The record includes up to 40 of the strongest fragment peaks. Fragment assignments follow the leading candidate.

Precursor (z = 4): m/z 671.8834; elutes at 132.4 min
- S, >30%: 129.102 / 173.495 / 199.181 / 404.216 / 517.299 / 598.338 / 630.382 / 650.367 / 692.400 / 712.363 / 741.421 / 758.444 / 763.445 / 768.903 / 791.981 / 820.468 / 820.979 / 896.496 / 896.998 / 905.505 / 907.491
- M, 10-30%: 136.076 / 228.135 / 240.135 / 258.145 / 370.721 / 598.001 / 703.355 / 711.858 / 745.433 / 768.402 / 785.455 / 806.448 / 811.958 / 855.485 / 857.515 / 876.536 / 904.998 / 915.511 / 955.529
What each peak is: {"y4": 404.22, "y5": 517.30, "y6": 630.38, "y7": 758.44, "y8": 857.52, "y17^2": 905.00, "b7": 650.37, "b8": 763.45, "b9": 876.54, "b16^2": 820.47, "y1-H2O": 129.10, "y2-H2O": 258.15, "y7-NH3": 741.42, "y7-H2O^2": 370.72, "y17-NH3^2": 896.50, "b8-H2O": 745.43, "b16-NH3^2": 811.96, "b17-NH3^2": 855.49, "b18-H2O^2": 905.51, "b19-NH3^2": 955.53, "a2": 199.18, "int. LN": 228.14, "y17-NH3^2 isotope": 897.00}
Peptide: LIAHAGSLLNLAK[Carboxymethyl]HAASTVQILGAEK, probability 0.35

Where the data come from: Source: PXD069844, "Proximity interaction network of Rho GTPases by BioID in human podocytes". Organism(s): Homo sapiens. Doxycycline-induced BirA-Rho GTPase, 50 uM biotin 16 h, RIPA lysis, streptavidin pulldown, gel stacking band, trypsin digestion, nanoLC 3 h gradient, Orbitrap Fusion HCD, Mascot search. Sample conditions: material: immortalized podocytes, streptavidin pulldown. The enzyme used for digestion was trypsin. Acquired on Orbitrap Fusion.